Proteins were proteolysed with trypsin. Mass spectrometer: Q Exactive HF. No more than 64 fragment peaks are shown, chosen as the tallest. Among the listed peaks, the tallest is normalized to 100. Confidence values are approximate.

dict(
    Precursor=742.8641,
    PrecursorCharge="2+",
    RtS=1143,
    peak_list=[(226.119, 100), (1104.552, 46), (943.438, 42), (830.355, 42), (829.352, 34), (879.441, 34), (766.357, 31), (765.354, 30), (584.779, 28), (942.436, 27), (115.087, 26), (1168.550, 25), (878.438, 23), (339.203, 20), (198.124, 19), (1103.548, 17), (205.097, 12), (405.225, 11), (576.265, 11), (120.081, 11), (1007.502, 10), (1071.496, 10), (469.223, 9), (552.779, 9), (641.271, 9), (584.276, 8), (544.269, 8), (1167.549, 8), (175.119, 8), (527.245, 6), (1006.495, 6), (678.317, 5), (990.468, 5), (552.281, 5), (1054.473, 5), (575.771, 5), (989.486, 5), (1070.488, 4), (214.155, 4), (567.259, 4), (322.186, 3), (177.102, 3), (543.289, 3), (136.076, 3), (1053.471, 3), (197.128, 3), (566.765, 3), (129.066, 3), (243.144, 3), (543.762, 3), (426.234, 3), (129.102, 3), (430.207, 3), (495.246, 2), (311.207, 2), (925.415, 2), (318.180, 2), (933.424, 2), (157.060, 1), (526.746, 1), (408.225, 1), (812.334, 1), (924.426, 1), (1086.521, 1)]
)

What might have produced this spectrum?
FGIPQISTGDM[Oxidation]FR, 0.99

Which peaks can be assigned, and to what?
175.119 is y_1, 322.186 is y_2, 469.223 is y_3, 641.271 is y_5, 829.352 is y_7, 942.436 is y_8, 1070.488 is y_9, 1167.549 is y_10, 584.276 is y_10^2, 205.097 is b_2, 318.180 is b_3, 543.289 is b_5, 405.225 is y_3-CH4SO, 678.317 is y_6-CH4SO, 765.354 is y_7-CH4SO, 812.334 is y_7-NH3, 878.438 is y_8-CH4SO, 924.426 is y_8-H2O, 925.415 is y_8-NH3, 1006.495 is y_9-CH4SO, 1053.471 is y_9-NH3, 526.746 is y_9-H2O^2, 1103.548 is y_10-CH4SO, 552.281 is y_10-CH4SO^2, 575.771 is y_10-NH3^2, 177.102 is a_2, 339.203 is internal-IPQ, 426.234 is internal-PQIS, 120.081 is imm. F

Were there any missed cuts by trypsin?
No missed cleavages.

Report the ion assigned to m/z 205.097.
At m/z 205.097: b_2, corresponding to the first 2 residues (FG), charge 1+.

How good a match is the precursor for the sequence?
The error is +0.5 ppm relative to the theoretical m/z of 742.8638.